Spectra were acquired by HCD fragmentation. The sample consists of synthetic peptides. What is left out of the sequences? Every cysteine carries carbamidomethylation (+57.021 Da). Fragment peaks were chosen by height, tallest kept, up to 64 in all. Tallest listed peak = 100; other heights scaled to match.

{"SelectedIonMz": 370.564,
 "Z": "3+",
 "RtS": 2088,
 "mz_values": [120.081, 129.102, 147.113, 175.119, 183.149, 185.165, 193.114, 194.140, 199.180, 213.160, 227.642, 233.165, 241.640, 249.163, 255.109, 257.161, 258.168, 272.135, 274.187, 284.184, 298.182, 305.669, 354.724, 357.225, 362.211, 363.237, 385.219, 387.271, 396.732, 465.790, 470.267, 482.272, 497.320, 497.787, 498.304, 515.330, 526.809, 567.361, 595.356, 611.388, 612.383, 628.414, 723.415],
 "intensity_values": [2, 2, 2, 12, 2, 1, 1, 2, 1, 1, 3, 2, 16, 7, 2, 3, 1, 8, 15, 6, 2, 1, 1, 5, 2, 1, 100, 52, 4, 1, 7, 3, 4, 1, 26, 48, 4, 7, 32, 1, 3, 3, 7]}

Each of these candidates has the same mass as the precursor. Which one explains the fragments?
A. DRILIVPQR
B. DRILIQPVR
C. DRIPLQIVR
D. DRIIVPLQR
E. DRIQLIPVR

Best fit: C
Totals of matched b and y ions: 8 for A, 9 for B, 17 for C, 8 for D and 6 for E.

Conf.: 99%
Peak annotations:
385.219	b3
387.271	y3
515.330	y4
595.356	b5
498.304	y4-NH3
241.640	b4^2
274.187	y2
175.119	y1
272.135	b2
567.361	a5
723.415	b6
357.225	a3
497.320	y4-H2O
257.161	y2-NH3
628.414	y5
482.272	b4
255.109	b2-NH3
194.140	y3^2
298.182	b5^2
362.211	b6^2
354.724	y6-NH3^2
363.237	y6^2
185.165	internal IV-CO
213.160	internal IV
611.388	y5-NH3
193.114	b3^2
258.168	y4^2